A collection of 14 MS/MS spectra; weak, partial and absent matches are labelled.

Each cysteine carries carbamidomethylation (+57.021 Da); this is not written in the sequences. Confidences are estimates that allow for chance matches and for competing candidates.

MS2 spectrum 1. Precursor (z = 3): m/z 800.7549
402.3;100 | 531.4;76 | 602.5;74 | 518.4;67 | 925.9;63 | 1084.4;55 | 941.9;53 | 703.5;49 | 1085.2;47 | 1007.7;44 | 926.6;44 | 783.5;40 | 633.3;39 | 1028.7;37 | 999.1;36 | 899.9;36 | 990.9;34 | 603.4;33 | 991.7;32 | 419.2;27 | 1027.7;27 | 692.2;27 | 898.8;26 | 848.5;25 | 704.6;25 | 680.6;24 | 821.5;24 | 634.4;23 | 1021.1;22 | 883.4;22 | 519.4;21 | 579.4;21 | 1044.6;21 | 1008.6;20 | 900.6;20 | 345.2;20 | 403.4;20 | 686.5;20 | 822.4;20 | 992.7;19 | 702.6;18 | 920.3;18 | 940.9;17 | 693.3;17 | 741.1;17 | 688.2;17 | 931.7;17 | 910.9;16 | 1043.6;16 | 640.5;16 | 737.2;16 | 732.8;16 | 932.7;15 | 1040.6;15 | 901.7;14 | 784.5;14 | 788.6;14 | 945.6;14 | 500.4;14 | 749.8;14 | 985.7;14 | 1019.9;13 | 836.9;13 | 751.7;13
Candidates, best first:
1) ATFVVDP(ox)QGIIQAIEVTAEGIGR (60%)
Precursor neutral mass: 2399.243 Da
Peak assignments: y3 (345.2) | y4 (402.3) | y5 (531.4) | y6 (602.5) | y7 (703.5) | y18++ (941.9) | b4 (419.2) | b5 (518.4) | b6 (633.3) | b11++ (579.4) | b17++ (899.9) | b20++ (1028.7) | b5-H2O (500.4) | y9 or b9 (931.7) | y10-NH3 or b10-NH3 (1027.7) | y10 or b10 (1044.6) | y4 13C (403.4) | b5 13C (519.4) | y6 13C (603.4) | y7 13C (704.6)

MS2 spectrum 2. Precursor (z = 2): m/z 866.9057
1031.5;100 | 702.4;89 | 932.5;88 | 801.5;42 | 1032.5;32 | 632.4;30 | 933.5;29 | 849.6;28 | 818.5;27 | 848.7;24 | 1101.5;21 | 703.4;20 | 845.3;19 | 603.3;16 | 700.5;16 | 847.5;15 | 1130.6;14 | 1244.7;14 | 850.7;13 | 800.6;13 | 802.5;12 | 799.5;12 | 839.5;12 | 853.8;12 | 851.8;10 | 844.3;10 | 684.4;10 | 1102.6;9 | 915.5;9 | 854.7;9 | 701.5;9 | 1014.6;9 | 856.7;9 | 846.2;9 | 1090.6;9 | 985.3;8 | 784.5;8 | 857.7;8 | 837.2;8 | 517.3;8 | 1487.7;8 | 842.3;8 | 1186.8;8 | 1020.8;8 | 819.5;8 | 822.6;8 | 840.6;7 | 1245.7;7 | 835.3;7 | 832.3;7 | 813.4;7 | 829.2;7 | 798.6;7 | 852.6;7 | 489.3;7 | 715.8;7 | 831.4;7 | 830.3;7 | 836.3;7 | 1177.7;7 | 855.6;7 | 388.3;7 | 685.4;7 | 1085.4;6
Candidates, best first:
1) (+26)-EFWNVVNWDEAAAR (85%)
Precursor neutral mass: 1731.797 Da
Peak assignments: y4 (388.3) | y5 (517.3) | y6 (632.4) | y7 (818.5) | y8 (932.5) | y9 (1031.5) | y10 (1130.6) | y11 (1244.7) | b3 (489.3) | b4 (603.3) | b5 (702.4) | b6 (801.5) | b7 (915.5) | b8 (1101.5) | b12 (1487.7) | y9-NH3 (1014.6) | b5-H2O (684.4) | b6-NH3 (784.5) | b5 13C (703.4) | b6 13C (802.5) | y7 13C (819.5) | y8 13C (933.5) | y9 13C (1032.5) | b8 13C (1102.6) | y11 13C (1245.7)

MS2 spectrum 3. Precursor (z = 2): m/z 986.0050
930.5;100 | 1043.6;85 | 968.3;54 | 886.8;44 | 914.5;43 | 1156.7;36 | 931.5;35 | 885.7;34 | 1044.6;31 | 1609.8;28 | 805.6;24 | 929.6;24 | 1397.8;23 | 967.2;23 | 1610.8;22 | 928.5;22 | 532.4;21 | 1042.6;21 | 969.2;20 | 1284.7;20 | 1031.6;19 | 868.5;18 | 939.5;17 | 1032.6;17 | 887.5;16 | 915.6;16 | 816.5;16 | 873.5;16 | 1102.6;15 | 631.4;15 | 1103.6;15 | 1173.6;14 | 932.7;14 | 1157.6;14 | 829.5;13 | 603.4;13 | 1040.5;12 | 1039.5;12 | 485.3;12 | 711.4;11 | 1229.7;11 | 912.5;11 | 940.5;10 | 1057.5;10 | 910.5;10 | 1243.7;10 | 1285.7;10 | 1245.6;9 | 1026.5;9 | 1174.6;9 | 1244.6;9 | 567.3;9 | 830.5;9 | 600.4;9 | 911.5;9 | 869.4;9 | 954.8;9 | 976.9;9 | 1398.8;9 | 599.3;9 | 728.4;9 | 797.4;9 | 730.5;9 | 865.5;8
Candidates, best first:
1) QIVLNCGE(me)EPSVVANTVK (40%)
Precursor neutral mass: 1969.995 Da
Peak assignments: y5 (532.4) | y6 (631.4) | y7 (730.5) | y9 (914.5) | y10 (1043.6) | y12 (1243.7) | y16++ (865.5) | b6 (728.4) | b8 (928.5) | b9 (1057.5) | b6-NH3 (711.4) | b8-H2O (910.5) | b9-H2O (1039.5) | b9-NH3 (1040.5) | parent-H2O++ (976.9) | y9 13C (915.6) | y10 13C (1044.6) | y12 13C (1244.6)

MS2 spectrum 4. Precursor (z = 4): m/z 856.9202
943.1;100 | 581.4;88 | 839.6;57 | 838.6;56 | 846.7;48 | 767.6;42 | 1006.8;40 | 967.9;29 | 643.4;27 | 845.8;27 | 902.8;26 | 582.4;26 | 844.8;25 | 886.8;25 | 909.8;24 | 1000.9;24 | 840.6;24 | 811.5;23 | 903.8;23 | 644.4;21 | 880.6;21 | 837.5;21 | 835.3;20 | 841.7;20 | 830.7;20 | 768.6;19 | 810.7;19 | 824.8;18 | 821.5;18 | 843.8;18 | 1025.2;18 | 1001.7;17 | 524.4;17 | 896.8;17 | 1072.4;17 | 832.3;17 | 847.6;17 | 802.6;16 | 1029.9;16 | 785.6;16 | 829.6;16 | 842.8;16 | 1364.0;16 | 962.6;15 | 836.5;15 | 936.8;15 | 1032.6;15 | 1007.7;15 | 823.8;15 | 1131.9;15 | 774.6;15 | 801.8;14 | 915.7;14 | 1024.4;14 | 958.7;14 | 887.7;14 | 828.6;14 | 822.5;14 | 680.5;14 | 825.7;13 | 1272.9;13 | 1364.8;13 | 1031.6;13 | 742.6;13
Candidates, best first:
1) LEYQWTNNIGDANTIGTRPDN(deam)GLLSVGVSYR (80%)
Precursor neutral mass: 3423.652 Da
Peak assignments: y4 (524.4) | y5 (581.4) | y6 (680.5) | y7 (767.6) | y8 (880.6) | y16++ (846.7) | b6 (821.5) | b8-H2O (1031.6) | b8-NH3 or y10-H2O (1032.6) | y5 13C (582.4) | y7 13C (768.6)

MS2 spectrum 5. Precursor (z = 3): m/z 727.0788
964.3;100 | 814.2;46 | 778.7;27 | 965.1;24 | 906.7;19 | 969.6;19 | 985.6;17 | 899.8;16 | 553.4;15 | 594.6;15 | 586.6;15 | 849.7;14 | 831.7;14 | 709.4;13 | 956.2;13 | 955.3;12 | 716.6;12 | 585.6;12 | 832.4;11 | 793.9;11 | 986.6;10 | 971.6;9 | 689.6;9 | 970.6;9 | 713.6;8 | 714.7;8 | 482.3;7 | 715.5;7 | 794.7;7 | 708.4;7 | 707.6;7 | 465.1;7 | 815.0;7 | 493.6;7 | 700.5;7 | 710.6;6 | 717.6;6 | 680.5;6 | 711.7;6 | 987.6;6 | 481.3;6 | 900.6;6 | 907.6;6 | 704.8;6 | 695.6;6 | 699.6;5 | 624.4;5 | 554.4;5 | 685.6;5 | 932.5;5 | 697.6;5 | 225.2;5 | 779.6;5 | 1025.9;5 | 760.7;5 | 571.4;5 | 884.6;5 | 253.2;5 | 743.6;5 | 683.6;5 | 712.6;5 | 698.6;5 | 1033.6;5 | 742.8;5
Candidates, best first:
1) (+26)-LLDNAAADLTAISGQKPLITK (65%)
Precursor neutral mass: 2178.215 Da
Peak assignments: y5 (571.4) | y6 (699.6) | y8 (884.6) | y9 (971.6) | y13++ (685.6) | y15++ (778.7) | y16++ (814.2) | y17++ (849.7) | y18++ (906.7) | y19++ (964.3) | b2 (253.2) | b4 (482.3) | b6 (624.4) | a2 (225.2) | b5 or y5-H2O (553.4)

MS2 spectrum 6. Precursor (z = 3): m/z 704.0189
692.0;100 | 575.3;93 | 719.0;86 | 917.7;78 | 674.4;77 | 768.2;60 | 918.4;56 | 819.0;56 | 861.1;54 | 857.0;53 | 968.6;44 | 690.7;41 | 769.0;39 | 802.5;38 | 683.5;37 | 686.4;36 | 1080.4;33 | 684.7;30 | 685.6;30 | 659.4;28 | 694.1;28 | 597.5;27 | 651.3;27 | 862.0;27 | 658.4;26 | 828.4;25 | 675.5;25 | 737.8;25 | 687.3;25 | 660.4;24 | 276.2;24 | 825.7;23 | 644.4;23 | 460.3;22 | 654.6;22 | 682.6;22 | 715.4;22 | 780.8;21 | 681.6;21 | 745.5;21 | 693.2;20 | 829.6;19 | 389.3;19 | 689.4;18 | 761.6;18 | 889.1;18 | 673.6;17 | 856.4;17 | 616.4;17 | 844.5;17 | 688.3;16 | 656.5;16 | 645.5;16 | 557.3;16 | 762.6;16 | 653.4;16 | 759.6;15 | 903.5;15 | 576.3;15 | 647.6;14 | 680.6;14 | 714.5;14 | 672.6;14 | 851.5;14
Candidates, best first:
1) FN(deam)QFINDSLLDGAVDALTR (50%)
2) FNQ(deam)FINDSLLDGAVDALTR (35%)
3) FNQFIN(deam)DSLLDGAVDALTR (5%)
Precursor neutral mass: 2109.035 Da
Peak assignments under the best match: y2 (276.2) | y3 (389.3) | y4 (460.3) | y5 (575.3) | y6 (674.4) | y7 (745.5) | y8 (802.5) | y13++ (673.6) | b5 (651.3) | b9 (1080.4) | b10++ (597.5) | b12++ (683.5) | b13++ (719.0) | b14++ (768.2) | b17++ (918.4) | b18++ (968.6) | b14-H2O++ (759.6) | y5 13C (576.3) | y6 13C (675.5)

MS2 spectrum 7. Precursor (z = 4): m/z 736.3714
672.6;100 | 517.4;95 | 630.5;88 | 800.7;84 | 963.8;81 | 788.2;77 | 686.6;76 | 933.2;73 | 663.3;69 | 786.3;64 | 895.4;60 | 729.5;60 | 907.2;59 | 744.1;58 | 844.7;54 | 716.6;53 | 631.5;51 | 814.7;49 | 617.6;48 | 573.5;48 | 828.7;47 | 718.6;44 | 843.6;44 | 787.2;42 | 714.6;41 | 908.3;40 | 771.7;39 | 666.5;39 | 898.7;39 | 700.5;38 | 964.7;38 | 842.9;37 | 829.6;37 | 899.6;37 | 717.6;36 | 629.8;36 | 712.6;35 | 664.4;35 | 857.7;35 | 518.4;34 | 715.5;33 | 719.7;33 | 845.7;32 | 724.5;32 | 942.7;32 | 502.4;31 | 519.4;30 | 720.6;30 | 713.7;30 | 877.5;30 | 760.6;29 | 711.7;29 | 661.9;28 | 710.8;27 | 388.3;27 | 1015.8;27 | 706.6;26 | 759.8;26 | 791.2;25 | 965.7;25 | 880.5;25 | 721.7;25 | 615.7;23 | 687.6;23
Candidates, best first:
1) SVN(deam)DVKEDEQILDIGDASAQQLAEILK (50%)
2) SVNDVKEDEQ(deam)ILDIGDASAQQLAEILK (30%)
Precursor neutral mass: 2941.456 Da
Peak assignments under the best match: y4 (502.4) | y5 (573.5) | y6 (686.6) | y7 (814.7) | y8 (942.7) | y13++ (672.6) | y18++ (963.8) | b13++ (744.1) | b14++ (800.7) | b16-H2O++ (877.5) | y6 13C (687.6)

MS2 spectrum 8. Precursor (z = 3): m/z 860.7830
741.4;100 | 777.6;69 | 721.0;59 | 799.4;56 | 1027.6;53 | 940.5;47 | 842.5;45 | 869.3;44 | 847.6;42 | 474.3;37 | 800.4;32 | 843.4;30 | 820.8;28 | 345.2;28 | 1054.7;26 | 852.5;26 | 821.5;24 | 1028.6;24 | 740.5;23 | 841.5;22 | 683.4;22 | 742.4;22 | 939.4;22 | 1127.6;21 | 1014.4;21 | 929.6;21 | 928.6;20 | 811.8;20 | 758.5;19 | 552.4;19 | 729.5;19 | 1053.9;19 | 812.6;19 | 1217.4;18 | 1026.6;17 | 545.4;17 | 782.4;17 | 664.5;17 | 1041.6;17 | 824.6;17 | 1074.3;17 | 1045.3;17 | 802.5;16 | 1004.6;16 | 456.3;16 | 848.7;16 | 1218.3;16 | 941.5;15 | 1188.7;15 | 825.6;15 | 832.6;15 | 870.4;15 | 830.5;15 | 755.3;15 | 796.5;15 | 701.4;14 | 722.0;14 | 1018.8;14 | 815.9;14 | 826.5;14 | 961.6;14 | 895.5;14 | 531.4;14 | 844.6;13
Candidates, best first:
1) QWWQAVSGALAELLSAQPVAQ(deam)PTK (95%)
Precursor neutral mass: 2579.327 Da
Peak assignments: y3 (345.2) | y4 (474.3) | y5 (545.4) | y7 (741.4) | y8 (869.3) | y9 (940.5) | y10 (1027.6) | b6 (799.4) | b9 (1014.4) | b10 (1127.6) | b12++ (664.5) | b13++ (721.0) | b14++ (777.6) | b19++ (1018.8) | b6-NH3 (782.4) | b16-H2O++ or y17++ (847.6) | y7 13C (742.4) | b6 13C (800.4) | y8 13C (870.4) | y9 13C (941.5) | y10 13C (1028.6)

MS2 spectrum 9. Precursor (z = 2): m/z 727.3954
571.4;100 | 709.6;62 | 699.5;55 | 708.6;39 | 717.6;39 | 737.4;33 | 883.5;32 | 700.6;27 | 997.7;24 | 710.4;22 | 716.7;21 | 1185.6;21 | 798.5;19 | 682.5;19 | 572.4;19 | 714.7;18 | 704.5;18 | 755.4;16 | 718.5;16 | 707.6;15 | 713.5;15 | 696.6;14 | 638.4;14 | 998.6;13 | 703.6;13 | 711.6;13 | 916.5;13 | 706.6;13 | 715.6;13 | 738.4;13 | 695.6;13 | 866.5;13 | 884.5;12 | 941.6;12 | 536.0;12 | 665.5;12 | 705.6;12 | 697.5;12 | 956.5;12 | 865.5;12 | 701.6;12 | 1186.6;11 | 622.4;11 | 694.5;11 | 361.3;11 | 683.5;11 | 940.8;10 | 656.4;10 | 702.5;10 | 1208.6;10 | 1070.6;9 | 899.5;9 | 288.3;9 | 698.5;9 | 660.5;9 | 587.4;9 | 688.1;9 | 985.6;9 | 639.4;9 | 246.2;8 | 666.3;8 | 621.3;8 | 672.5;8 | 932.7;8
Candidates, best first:
1) (ac)-ILDNGTVQPLDVK (85%)
Precursor neutral mass: 1452.776 Da
Peak assignments: y2 (246.2) | y3 (361.3) | y5 (571.4) | y6 (699.5) | y7 (798.5) | y8 (899.5) | y9 (956.5) | y10 (1070.6) | y10++ (536.0) | y11 (1185.6) | b6 (656.4) | b7 (755.4) | b8 (883.5) | b11 (1208.6) | b6-H2O (638.4) | b7-H2O (737.4) | b8-H2O (865.5) | b8-NH3 (866.5) | y5 13C (572.4) | y6 13C (700.6) | b8 13C (884.5) | y11 13C (1186.6)

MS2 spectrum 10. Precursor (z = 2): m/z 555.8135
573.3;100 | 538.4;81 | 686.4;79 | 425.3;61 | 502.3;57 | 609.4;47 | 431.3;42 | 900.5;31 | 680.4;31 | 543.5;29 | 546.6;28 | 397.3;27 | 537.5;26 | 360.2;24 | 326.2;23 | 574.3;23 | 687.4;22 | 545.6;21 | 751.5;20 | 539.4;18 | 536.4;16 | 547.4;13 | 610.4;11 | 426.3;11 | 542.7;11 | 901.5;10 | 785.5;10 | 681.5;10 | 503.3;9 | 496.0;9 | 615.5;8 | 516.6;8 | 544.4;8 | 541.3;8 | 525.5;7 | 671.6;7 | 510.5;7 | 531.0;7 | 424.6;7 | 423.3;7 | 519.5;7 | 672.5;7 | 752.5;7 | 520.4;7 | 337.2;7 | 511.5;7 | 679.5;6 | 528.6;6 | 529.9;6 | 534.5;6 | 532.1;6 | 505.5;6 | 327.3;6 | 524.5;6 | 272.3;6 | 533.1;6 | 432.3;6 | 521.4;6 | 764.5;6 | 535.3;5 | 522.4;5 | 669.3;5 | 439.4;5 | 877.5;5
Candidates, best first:
1) (+26)-LADVLAAANAR (90%)
Precursor neutral mass: 1109.612 Da
Peak assignments: y3 (360.2) | y4 (431.3) | y5 (502.3) | y6 (573.3) | y7 (686.4) | y8 (785.5) | y9 (900.5) | b3 (326.2) | b4 (425.3) | b5 (538.4) | b6 (609.4) | b7 (680.4) | b8 (751.5) | a4 (397.3) | b4 13C (426.3) | y4 13C (432.3) | y5 13C (503.3) | b5 13C (539.4) | y6 13C (574.3) | b6 13C (610.4) | b7 13C (681.5) | y7 13C (687.4) | b8 13C (752.5) | y9 13C (901.5)

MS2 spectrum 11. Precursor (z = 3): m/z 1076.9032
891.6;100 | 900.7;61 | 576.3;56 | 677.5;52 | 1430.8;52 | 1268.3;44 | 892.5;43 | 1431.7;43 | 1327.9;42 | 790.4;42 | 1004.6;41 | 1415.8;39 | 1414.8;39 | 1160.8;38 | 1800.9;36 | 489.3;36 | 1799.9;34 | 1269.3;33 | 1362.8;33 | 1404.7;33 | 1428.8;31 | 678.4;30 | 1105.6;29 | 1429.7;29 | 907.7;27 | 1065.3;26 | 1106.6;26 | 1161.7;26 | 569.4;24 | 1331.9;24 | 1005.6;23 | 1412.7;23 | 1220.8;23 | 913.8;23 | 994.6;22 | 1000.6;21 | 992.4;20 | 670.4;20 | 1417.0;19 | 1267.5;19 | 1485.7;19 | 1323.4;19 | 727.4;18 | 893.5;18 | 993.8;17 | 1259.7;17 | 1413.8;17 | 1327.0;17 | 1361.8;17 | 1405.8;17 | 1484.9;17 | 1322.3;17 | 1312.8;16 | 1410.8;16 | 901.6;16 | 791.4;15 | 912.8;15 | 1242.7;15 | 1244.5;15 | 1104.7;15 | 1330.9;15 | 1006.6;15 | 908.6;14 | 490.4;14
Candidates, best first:
1) LEVAGITGPVAAYSVPAN(deam)IGELTLTLTSEVNK (80%)
2) LEVAGITGPVAAYSVPANIGELTLTLTSEVNK with an M+1 precursor (5%)
Precursor neutral mass: 3227.688 Da
Peak assignments under the best match: y4 (489.3) | y5 (576.3) | y6 (677.5) | y7 (790.4) | y8 (891.6) | y9 (1004.6) | y10 (1105.6) | y13 (1404.7) | y17++ (900.7) | y24++ (1244.5) | b13 (1242.7) | b15 (1428.8) | b15-H2O (1410.8) | b24-H2O++ (1160.8) | b28-H2O++ (1361.8) | b30++ or y30-H2O++ (1484.9) | y4 13C (490.4) | y6 13C (678.4) | y7 13C (791.4) | y8 13C (892.5) | y9 13C (1005.6) | y10 13C (1106.6) | y13 13C (1405.8) | b15 13C (1429.7)

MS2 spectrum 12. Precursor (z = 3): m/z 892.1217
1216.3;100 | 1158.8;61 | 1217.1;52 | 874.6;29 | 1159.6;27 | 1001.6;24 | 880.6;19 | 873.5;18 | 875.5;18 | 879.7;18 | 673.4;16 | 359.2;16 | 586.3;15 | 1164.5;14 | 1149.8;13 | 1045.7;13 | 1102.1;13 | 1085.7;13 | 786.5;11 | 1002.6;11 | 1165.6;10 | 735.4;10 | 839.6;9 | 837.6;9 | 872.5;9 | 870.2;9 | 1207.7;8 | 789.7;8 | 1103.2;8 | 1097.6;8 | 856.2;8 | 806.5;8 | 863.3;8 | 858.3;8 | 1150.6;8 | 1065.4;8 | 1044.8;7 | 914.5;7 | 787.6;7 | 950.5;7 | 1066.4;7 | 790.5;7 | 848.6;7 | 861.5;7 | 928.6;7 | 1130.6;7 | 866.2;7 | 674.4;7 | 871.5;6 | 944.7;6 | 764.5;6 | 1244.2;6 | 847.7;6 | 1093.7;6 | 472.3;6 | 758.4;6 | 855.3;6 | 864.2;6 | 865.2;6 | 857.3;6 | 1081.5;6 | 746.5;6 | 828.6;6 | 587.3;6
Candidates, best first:
1) STLKPEGQQALDQ(deam)LYSQLSNLDPK (35%)
2) STLKPEGQQ(deam)ALDQLYSQLSNLDPK (25%)
3) STLKPEGQ(deam)QALDQLYSQLSNLDPK (20%)
Precursor neutral mass: 2673.343 Da
Peak assignments under the best match: y3 (359.2) | y4 (472.3) | y5 (586.3) | y6 (673.4) | y7 (786.5) | y8 (914.5) | y10 (1164.5) | b15++ (837.6) | b20++ (1102.1) | b21++ (1158.8) | b22++ (1216.3) | b21-H2O++ (1149.8) | y9 or b18++ (1001.6) | y5 13C (587.3) | y6 13C (674.4) | y10 13C (1165.6)

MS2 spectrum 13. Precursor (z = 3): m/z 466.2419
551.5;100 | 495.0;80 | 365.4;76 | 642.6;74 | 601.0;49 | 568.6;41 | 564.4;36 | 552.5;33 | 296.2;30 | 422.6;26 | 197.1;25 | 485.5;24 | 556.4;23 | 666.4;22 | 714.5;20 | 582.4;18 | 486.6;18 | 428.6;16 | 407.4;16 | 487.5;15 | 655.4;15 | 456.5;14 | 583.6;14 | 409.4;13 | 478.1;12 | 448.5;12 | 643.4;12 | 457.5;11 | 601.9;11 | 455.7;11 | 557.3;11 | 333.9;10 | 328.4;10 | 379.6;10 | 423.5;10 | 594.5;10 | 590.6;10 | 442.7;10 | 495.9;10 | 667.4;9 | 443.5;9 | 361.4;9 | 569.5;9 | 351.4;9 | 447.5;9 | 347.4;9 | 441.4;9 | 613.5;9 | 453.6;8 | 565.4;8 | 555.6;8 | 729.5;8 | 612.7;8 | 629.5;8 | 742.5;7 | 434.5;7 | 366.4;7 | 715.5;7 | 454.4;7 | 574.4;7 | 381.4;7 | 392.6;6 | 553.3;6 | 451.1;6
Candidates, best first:
1) (+26)-LGVLGFEVDHER (70%)
Precursor neutral mass: 1395.704 Da
Peak assignments: y3 (441.4) | y4 (556.4) | y5 (655.4) | y5++ (328.4) | y8++ (495.0) | y9++ (551.5) | y10++ (601.0) | y11++ (629.5) | b2 (197.1) | b3 (296.2) | b4 (409.4) | b6 (613.5) | b7 (742.5) | a4 (381.4) | y4 13C (557.3)

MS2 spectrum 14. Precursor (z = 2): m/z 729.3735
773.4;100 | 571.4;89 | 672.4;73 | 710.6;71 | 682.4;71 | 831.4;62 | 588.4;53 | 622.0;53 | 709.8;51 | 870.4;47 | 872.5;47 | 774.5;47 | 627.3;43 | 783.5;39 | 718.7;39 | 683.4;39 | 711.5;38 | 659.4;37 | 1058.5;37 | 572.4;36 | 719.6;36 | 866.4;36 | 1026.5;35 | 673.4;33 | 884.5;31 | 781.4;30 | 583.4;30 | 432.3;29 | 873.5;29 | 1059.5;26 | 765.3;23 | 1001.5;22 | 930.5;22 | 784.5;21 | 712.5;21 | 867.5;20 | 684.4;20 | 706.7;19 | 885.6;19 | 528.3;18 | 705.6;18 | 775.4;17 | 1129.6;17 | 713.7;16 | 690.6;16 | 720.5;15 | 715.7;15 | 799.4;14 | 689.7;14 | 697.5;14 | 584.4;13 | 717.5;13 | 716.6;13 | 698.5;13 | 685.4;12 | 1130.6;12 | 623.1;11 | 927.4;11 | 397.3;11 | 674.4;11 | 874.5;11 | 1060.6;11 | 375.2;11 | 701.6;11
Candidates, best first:
1) (ac)-DIADAVTAAGVDVAK (70%)
Precursor neutral mass: 1456.732 Da
Peak assignments: y4 (432.3) | y6 (588.4) | y7 (659.4) | y9 (831.4) | y10 (930.5) | y11 (1001.5) | b5 (528.3) | b6 (627.3) | b8 (799.4) | b9 (870.4) | b10 (927.4) | b11 (1026.5) | b8-H2O (781.4)

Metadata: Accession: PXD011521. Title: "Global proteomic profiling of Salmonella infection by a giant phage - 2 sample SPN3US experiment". The peptides result from digestion with trypsin. Instrument: LTQ Orbitrap Velos. Expect fragment mass errors of up to 0.5 m/z.